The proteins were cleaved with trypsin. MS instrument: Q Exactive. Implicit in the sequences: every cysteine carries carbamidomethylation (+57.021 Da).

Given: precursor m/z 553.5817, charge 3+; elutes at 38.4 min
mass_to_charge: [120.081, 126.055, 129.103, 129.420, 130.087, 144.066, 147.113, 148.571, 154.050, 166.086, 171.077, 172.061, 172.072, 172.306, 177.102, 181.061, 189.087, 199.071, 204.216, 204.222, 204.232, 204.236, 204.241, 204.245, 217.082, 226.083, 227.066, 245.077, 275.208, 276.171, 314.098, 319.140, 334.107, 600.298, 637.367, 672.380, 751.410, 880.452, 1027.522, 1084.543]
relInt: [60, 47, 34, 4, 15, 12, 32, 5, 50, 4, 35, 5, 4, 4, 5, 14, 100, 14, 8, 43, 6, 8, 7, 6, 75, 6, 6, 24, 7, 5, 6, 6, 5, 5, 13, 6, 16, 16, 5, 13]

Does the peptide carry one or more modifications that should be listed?
No, none to report.

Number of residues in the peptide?
A total of 14 residues.

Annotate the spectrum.
a2 at 189.087 | b2 at 217.082 | F immonium at 120.081 | y1-18 at 129.103 | y1 at 147.113 | internal-ED at 245.077 | y6 at 751.410 | y7 at 880.452 | y1-17 at 130.087 | b2-18 at 199.071 | y9 at 1084.543 | y5 at 637.367 | y2 at 275.208 | b3-18 at 314.098 | internal-NGF at 319.140 | internal-ED-18 at 227.066 | y8 at 1027.522 | internal-FK at 276.171 | internal-NG at 172.072

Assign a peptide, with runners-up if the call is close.
SEDENGFENSQFKK [99%]

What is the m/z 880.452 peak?
m/z 880.452, ion y7, the last 7 residues (ENSQFKK), charge 1+.

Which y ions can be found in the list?
y1, y2, y5, y6, y7, y8 and y9.